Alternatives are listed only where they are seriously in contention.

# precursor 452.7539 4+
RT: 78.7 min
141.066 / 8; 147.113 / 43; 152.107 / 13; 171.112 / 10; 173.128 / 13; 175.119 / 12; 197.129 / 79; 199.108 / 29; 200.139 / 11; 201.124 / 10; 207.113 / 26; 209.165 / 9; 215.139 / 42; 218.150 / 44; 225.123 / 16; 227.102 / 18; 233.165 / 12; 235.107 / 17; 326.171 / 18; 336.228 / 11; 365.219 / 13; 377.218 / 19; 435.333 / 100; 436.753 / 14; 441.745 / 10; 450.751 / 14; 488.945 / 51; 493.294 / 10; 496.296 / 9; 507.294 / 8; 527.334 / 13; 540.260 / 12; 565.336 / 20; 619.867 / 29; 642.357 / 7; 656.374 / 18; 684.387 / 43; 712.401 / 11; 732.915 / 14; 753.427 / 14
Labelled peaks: 147.11 -> y1, 218.15 -> y2, 365.22 -> y3, 565.34 -> y5, 712.40 -> y6, 619.87 -> y10^2, 684.39 -> y11^2, 732.92 -> y12^2, 488.95 -> y12^3, 200.14 -> y2-H2O, 201.12 -> y2-NH3, 225.12 -> b2-H2O, 326.17 -> b3-H2O, 215.14 -> a2, 171.11 -> internal TP-CO, 199.11 -> internal TP, 207.11 -> internal SF-CO, 227.10 -> internal PE, 235.11 -> internal SF, 527.33 -> internal LREK, 753.43 -> internal PELREK
Best candidate: ELTPELREKFISFAK
Posterior probability: 0.99
Other candidates: none in contention
Precursor mass error: -0.8 ppm
Share of listed intensity explained: 56%
Organism: Equus caballus
Measured neutral mass: 1806.986 Da
Order taken from the database: E1-T3, L6-K9, I11-S12

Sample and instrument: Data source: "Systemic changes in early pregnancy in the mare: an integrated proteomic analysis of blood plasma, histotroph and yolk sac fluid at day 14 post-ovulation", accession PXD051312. The biological material was derived from Equus caballus. The proteins underwent trypsin digestion. The spectra were recorded with HCD fragmentation.